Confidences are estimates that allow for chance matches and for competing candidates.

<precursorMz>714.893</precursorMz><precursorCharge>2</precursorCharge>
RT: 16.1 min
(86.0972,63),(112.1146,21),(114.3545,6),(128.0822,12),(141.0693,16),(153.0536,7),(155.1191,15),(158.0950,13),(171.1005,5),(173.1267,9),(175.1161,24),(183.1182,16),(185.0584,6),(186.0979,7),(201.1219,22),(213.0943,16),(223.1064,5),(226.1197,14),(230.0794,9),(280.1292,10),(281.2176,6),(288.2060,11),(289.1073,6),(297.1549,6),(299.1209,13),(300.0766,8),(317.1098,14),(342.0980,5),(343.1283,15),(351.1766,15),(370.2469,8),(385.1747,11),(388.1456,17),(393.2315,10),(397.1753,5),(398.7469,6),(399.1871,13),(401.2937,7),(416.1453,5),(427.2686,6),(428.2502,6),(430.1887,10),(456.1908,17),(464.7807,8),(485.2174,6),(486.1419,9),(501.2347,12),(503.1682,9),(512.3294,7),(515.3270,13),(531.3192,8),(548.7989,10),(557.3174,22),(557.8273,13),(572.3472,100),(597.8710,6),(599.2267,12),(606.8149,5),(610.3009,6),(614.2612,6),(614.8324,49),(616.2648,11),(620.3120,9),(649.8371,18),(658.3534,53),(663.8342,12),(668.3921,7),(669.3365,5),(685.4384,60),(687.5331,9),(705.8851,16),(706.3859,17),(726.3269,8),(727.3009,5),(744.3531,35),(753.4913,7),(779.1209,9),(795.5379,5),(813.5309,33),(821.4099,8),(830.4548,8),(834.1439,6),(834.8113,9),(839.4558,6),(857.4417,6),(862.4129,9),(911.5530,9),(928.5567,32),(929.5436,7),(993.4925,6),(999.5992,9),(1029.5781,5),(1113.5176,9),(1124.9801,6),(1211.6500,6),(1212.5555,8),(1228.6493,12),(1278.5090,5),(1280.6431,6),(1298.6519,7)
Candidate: LSDNADKLGNILR [0.99]
Molecular formula: C60H105N19O21 | Calculated monoisotopic mass: 1427.7732 Da | Intensity explained: 62% | Backbone bonds with an ion: 12 of 12 | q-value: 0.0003 | Protein match: Ornithine aminotransferase, mitochondrial (410582, A0A7M7IW91) | Position in protein: 395-407 | Species: Apis mellifera | Precursor neutral mass: 1427.771 Da
Annotation: 86.0972 (immonium L/I) | 158.0950 (y1-NH3) | 173.1267 (a2) | 175.1161 (y1) | 183.1182 (b2-H2O) | 201.1219 (b2) | 230.0794 (internal DN) | 288.2060 (y2) | 317.1098 (internal SDN) | 388.1456 (internal SDNA) | 398.7469 (y7-NH3++) | 401.2937 (y3) | 416.1453 (internal DNAD) | 428.2502 (internal ADKL) | 430.1887 (b4) | 464.7807 (y8++) | 501.2347 (b5) | 515.3270 (y4) | 548.7989 (y10-NH3++) | 557.3174 (y10++) | 557.8273 (y10++ isotope) | 572.3472 (y5) | 599.2267 (b6-NH3) | 614.8324 (y11++) | 616.2648 (b6) | 649.8371 (y12-NH3++) | 658.3534 (y12++) | 668.3921 (y6-NH3) | 685.4384 (y6) | 705.8851 (precursor-H2O++) | 706.3859 (precursor-NH3++) | 726.3269 (b7-H2O) | 727.3009 (b7-NH3) | 744.3531 (b7) | 813.5309 (y7) | 839.4558 (b8-H2O) | 857.4417 (b8) | 911.5530 (y8-NH3) | 928.5567 (y8) | 999.5992 (y9) | 1211.6500 (y11-NH3) | 1228.6493 (y11) | 1298.6519 (y12-NH3)

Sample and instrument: This sample is of Apis mellifera origin. The digestion used trypsin.